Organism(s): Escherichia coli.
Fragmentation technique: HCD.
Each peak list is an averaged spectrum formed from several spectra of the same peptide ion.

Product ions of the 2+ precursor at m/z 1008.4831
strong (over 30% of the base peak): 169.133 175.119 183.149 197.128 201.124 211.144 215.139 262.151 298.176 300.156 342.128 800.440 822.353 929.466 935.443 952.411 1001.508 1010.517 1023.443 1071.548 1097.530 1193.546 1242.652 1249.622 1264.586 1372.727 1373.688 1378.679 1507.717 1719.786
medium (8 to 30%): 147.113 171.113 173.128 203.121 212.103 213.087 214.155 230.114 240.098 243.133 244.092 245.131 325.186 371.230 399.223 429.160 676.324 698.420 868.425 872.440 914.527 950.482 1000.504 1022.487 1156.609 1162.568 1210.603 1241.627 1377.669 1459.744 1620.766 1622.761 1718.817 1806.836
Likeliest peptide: PISPDELAGLAMESEVDSR (99%)
PTMs: none; Chemical formula: C84H138N22O33S; Protein match: Ribosomal protein uL16 3-hydroxylase (roxA, P27431); Species: Escherichia coli
Ions assigned: 175.119 is y1; 183.149 is a2; 211.144 is b2; 262.151 is y2; 298.176 is b3; 342.128 is PDE internal; 429.160 is SPDE internal; 952.411 is y8; 1023.443 is y9; 1193.546 is y11; 1264.586 is y12; 1377.669 is y13